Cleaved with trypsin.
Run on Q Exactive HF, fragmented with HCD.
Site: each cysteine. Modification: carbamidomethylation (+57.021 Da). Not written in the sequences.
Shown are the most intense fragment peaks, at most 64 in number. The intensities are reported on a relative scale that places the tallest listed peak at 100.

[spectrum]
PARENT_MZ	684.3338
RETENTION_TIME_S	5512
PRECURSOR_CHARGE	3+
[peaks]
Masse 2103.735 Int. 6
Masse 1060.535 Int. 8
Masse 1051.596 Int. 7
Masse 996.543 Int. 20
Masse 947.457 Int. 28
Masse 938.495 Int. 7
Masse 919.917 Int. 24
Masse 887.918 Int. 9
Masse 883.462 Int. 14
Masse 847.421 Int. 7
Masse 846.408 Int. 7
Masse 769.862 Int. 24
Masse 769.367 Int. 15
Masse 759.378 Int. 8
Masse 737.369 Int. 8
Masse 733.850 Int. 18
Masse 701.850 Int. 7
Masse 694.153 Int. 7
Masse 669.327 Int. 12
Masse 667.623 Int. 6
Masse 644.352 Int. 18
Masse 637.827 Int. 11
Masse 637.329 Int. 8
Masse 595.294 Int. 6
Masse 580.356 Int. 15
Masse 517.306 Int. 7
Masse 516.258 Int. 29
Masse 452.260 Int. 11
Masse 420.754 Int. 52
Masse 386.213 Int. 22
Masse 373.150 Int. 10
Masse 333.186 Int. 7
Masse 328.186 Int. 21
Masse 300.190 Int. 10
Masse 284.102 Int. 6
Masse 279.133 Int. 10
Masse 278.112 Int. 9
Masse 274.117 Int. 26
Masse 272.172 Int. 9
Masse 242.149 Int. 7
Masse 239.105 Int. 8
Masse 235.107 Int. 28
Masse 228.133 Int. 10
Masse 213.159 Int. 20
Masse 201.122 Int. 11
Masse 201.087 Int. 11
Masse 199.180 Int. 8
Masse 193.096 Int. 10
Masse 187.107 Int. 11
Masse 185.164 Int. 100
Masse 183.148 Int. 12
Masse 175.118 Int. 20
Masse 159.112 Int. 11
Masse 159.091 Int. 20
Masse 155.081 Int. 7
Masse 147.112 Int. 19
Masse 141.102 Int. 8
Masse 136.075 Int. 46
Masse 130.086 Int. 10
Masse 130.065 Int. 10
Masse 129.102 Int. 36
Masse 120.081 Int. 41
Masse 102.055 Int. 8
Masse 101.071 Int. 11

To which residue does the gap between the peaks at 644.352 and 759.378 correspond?
A residue mass of 115.027, that of aspartate (D), matches the observed gap of 115.026.

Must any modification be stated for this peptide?
Yes. Mods: oxidation on M16.

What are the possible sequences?
LVDWAEGGYLTSDKPM(+15.99)PR
P(correct): 0.99

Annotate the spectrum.
y1: 175.118
y2: 272.172
y4: 516.258
y5: 644.352
y6: 759.378
y7: 846.408
y8: 947.457
y9: 1060.535
y12²⁺: 669.327
y13²⁺: 733.850
y14²⁺: 769.367
y16²⁺: 919.917
b2: 213.159
b3: 328.186
y4-CH4SO: 452.260
y5-CH4SO: 580.356
y8-CH4SO: 883.462
y9-CH4SO: 996.543
y12-CH4SO²⁺: 637.329
y13-CH4SO²⁺: 701.850
y14-CH4SO²⁺: 737.369
y16-CH4SO²⁺: 887.918
a2: 185.164
a3: 300.190
AE internal: 201.087
GGY internal: 278.112
DWA internal: 373.150
Imm-E: 102.055
Imm-Y: 136.075
Imm-W: 159.091
y12-CH4SO²⁺ 13C: 637.827
y14²⁺ 13C: 769.862

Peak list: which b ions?
b2 and b3.

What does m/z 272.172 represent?
The identity of the m/z 272.172 peak is y2: the last 2 residues (PR), charge 1+.

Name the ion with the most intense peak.
The peak at m/z 185.164 belongs to a2, i.e. the first 2 residues (LV), charge 1+, minus CO.

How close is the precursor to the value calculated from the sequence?
The error is -1.7 ppm, given a calculated m/z of 684.3349.